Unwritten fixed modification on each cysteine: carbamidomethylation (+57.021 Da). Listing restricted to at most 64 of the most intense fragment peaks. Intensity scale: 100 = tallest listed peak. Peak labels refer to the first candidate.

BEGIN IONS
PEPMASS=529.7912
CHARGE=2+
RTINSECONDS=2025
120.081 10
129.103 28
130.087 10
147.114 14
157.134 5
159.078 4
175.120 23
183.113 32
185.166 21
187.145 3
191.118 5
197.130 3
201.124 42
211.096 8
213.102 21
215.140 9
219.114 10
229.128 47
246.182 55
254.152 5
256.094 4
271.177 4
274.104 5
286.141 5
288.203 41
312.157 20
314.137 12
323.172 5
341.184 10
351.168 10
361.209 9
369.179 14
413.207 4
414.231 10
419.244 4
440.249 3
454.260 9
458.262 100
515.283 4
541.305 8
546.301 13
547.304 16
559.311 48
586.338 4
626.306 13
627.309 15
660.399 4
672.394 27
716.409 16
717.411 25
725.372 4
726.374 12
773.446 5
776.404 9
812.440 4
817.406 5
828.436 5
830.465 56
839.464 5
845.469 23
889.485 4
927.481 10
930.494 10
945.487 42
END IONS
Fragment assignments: y1 +K at 147.114, y2 +V at 246.182, y3 +D at 361.209, y4 +P at 458.262, y5 +T at 559.311, y6 +I at 672.394, y7 +T at 773.446, y8 +G at 830.465, y9 +D at 945.487, b3 +LDG at 286.141, y1-H2O at 129.103, y1-NH3 at 130.087, y4-H2O at 440.249, y5-H2O at 541.305, y9-H2O at 927.481, b4-H2O at 369.179, a2 at 201.124, internal GT at 159.078, internal TI-CO at 187.145, internal TI-H2O at 197.130, internal TI at 215.140, internal DGT-H2O at 256.094, internal DGT at 274.104, internal PDV at 312.157, internal TPD at 314.137, internal TPDV at 413.207
Proposed peptide: LDGTITPDVK
Conf.: high
Mods: none
Calculated monoisotopic mass: 1057.5655 Da
Precursor error: +2.2 ppm
Bond coverage: 9 of 9
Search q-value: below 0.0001
From protein: Dihydrolipoyl dehydrogenase (lpdA-1, Q57D13)
Species: Brucella abortus
Measured neutral mass: 1057.568 Da
Order not fixed by the main ion series: none

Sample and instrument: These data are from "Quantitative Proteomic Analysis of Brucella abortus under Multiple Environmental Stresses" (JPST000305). This sample is of Brucella abortus origin. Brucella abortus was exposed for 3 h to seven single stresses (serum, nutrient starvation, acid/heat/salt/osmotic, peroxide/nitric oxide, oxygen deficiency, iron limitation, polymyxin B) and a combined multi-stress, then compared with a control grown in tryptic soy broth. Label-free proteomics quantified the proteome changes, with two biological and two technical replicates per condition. Sample conditions: strain: 104-M; material: cells. Digestion: trypsin. MS used: Q Exactive.